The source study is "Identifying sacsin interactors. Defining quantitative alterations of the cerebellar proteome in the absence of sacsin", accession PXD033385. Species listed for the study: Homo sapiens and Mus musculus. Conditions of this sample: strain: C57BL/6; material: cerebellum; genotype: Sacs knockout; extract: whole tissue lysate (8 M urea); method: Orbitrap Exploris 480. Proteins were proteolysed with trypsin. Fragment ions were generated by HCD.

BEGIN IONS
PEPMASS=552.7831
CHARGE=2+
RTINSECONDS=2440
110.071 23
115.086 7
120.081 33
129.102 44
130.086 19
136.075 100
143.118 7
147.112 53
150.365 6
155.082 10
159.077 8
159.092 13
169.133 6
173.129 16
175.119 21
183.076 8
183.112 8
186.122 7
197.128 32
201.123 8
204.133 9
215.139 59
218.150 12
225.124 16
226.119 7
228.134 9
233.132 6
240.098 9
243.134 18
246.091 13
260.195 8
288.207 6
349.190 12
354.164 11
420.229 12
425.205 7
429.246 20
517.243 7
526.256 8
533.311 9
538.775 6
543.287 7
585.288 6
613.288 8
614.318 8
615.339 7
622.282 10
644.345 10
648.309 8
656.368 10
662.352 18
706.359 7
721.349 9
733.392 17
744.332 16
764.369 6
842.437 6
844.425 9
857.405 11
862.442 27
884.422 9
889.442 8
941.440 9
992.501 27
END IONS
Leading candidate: ELEAELAMAK
Est. probability: 0.99
Mods: none; Formula: C47H81N11O17S; Precursor mass error: -1.5 ppm; Intensity explained: 35%; Cleavages seen: 8 of 9; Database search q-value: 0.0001; Residues whose order the peaks leave open: E1-L2
Peak labels:
147.112 → y1
218.150 → y2
349.190 → y3
420.229 → y4
533.311 → y5
662.352 → y6
733.392 → y7
243.134 → b2
129.102 → y1-H2O
130.086 → y1-NH3
201.123 → y2-NH3
644.345 → y6-H2O
844.425 → y8-H2O
225.124 → b2-H2O
354.164 → b3-H2O
425.205 → b4-H2O
215.139 → a2
Probable co-eluting peptide: SAGKYDVYLINPQGK (3+), giving b2 159.077, y2 204.133, y4 429.246, y5 543.287, b6 622.282, y6 656.368, b7 721.349